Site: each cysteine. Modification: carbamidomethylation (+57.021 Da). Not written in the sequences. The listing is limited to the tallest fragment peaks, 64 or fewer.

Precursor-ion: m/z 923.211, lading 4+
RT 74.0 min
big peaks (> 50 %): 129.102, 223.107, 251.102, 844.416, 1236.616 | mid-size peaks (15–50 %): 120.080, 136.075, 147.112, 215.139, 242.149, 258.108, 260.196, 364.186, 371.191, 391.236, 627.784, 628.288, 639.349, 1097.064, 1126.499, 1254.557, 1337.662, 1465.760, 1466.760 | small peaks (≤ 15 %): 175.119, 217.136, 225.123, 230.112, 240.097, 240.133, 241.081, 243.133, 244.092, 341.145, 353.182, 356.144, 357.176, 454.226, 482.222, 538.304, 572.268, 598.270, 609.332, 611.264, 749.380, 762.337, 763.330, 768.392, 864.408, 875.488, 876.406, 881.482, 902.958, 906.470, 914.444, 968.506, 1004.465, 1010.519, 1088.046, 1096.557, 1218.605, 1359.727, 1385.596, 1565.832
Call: SYLEKQDFDQMLQEIQEVKTPEELETFMLK
Est. probability: 0.99
Formula: C164H257N37O55S2 | Calculated monoisotopic mass: 3688.7892 Da | Intensity explained: 75% | Cleavages seen: 19 of 29 | Source protein: Proton-coupled zinc antiporter SLC30A9, mitochondrial (SLC30A9, Q6PML9) | Precursor neutral mass: 3688.815 Da | Order not fixed by the main ion series: S1-Y2, E4-Q6, F8-D9, Q13-V18, P21-E22
Annotated peaks:
  120.080 imm F
  129.102 y(1)-H2O
  136.075 imm Y
  147.112 y(1)
  215.139 int. LE-CO
  223.107 a(2)
  225.123 int. LE-H2O
  230.112 int. QE-CO
  240.097 int. QE-H2O
  242.149 int. LQ
  243.133 int. LE
  244.092 int. QD
  251.102 b(2)
  258.108 int. QE
  260.196 y(2)
  353.182 int. LQE-H2O
  356.144 int. PEE
  357.176 int. QEV
  364.186 b(3)
  371.191 int. LQE
  391.236 y(3)
  538.304 y(4)
  598.270 int. PEELE
  627.784 b(10)^2
  628.288 b(10)^2 M+1
  639.349 y(5)
  749.380 b(6)
  768.392 y(6)
  864.408 b(7)
  881.482 y(7)
  902.958 y(15)-NH3^2
  1010.519 y(8)
  1088.046 y(18)-NH3^2
  1096.557 y(18)^2
  1097.064 y(18)^2 M+1
  1126.499 b(9)
  1236.616 y(10)
  1254.557 b(10)
  1337.662 y(11)
  1385.596 b(11)
  1465.760 y(12)
  1466.760 y(12) M+1

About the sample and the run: Source organism: Homo sapiens. The protease here was trypsin. Fragment ions were generated by HCD.